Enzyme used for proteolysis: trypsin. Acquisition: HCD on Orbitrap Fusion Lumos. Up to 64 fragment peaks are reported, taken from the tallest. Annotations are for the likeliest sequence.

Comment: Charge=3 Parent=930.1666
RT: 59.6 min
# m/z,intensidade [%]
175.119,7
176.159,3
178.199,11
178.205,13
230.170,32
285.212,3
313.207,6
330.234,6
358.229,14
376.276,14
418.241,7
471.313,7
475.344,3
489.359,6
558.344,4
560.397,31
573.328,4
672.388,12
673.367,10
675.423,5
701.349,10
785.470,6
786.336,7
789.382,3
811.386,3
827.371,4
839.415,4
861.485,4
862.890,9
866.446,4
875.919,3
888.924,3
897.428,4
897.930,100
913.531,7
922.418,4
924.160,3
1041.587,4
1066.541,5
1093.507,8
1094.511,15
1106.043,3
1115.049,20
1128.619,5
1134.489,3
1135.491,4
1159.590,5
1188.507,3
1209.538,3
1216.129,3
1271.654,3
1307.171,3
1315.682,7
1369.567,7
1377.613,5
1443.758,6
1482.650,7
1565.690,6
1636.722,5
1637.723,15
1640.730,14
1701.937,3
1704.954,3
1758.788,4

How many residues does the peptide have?
Residue count: 21.

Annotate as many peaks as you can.
376.276 -> y1+, 489.359 -> y2+, 560.397 -> y3+, 675.423 -> y4+, 861.485 -> y6+, 573.328 -> y8++, 673.367 -> y10++, 1159.590 -> y19++, 1216.129 -> y20++, 358.229 -> b1+, 471.313 -> b2+, 558.344 -> b3+, 672.388 -> b4+, 785.470 -> b5+, 913.531 -> b6+, 1041.587 -> b7+, 1128.619 -> b8+, 1443.758 -> b11+, 1115.049 -> b18++, 1106.043 -> b18-H2O++, 330.234 -> a1+, 924.160 -> precursor-H2O+++, 230.170 -> intact tag

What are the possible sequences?
  (+229.16)-QISNLQQSISDAEQRGEN(+0.98)ALK(+229.16) (confident)

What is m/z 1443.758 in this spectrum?
The peak at m/z 1443.758 is the ion b11+, which here means the first 11 residues (QISNLQQSISD), charge 1+.

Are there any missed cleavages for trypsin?
1; cleavage was missed after R15.

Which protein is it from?
Keratin, type II cytoskeletal 1 (KRT1, P04264, Homo sapiens), residues 418 to 438.

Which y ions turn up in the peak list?
y1, y2, y3, y4, y6, y8, y10, y19 and y20.